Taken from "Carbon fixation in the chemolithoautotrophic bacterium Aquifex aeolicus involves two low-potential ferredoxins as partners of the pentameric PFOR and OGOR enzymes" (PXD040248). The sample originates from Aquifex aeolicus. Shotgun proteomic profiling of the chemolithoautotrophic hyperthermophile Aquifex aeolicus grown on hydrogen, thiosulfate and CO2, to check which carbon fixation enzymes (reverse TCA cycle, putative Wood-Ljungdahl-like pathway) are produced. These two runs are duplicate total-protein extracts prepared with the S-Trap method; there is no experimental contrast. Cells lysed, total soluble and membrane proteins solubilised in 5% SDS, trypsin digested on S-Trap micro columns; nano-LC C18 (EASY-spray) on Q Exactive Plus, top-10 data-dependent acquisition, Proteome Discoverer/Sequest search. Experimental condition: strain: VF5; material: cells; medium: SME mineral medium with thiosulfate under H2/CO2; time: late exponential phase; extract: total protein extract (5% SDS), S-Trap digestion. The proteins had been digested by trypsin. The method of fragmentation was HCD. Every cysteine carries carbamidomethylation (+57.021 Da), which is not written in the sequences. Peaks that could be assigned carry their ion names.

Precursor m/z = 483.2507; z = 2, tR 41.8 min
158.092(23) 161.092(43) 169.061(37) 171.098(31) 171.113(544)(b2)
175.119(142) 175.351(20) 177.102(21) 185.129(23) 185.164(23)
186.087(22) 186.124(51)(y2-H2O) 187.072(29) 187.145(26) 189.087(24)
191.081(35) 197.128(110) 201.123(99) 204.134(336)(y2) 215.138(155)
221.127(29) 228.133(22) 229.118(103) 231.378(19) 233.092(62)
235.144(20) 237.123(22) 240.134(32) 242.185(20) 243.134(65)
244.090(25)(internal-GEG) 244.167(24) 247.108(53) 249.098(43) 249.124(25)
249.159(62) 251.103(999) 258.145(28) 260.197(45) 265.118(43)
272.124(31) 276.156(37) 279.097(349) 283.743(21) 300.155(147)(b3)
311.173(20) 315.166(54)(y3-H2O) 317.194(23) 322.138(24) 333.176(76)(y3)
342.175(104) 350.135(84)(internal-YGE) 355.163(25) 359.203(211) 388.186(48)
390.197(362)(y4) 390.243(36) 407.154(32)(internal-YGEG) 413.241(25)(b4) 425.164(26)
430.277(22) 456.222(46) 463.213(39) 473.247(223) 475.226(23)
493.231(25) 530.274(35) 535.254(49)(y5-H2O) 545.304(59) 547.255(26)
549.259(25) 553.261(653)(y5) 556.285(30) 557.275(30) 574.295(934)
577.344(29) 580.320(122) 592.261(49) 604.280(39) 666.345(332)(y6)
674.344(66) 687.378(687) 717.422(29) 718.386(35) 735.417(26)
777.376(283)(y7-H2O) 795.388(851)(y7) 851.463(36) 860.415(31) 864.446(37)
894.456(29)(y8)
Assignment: AVEIYGEGK - 99%
Theoretical neutral mass: 964.4866 Da; Mass error: +0.3 ppm; Matched intensity: 39%; Bonds covered: 7 of 8; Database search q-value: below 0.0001; Source protein: 2-dehydropantoate 2-reductase (aq_1727, O67619); Species: Aquifex aeolicus; Precursor neutral mass: 964.487 Da
Apparently also in the isolation window: DYITNPSR (2+), giving 175.119 is y1; 279.097 is b2; 359.203 is y3; 473.247 is y4; 493.231 is b4; 574.295 is y5; 687.378 is y6